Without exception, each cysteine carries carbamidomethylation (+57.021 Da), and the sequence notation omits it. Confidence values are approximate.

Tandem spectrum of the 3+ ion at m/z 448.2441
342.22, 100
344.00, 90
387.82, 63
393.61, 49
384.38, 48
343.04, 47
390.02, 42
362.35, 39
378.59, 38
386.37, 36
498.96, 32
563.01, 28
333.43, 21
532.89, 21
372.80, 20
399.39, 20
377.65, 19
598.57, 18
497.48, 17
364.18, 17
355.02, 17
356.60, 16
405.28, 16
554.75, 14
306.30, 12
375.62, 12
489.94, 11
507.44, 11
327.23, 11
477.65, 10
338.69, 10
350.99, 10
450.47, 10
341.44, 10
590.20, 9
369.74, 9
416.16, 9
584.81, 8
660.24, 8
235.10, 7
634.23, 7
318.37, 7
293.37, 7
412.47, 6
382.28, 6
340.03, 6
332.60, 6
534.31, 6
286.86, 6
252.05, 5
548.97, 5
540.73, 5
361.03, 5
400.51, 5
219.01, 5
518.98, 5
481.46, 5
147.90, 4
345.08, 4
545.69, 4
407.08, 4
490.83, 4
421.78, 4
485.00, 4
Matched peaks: 219.01 y2+, 660.24 y6+, 372.80 y10+++, 384.38 b3+, 497.48 b4+, 342.22 b6++, 377.65 b7++, 498.96 b9++, 563.01 b10++, 598.57 b11++, 489.94 b9-H2O++
Plausible peptides:
* ARRLADAKNQAE (99%)
PTMs: none
Elemental formula: C54H95N21O19
Calculated mass: 1341.7113 Da
Protein match: Protein vip1 (vip1, P87216)
Location: 217-228
Organism: Schizosaccharomyces pombe
Precursor neutral mass: 1341.710 Da

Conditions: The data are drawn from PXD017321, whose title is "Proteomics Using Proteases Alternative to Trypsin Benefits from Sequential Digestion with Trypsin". Organism(s): Schizosaccharomyces pombe OY26. Experimental condition: strain: oy26; material: whole cell lysate; extract: in-gel digest with GluC. Protein cleavage by Glu-C. Instrument and fragmentation method: LTQ Orbitrap Elite, CID. Low-resolution MS/MS; allow 0.5 m/z on fragment masses.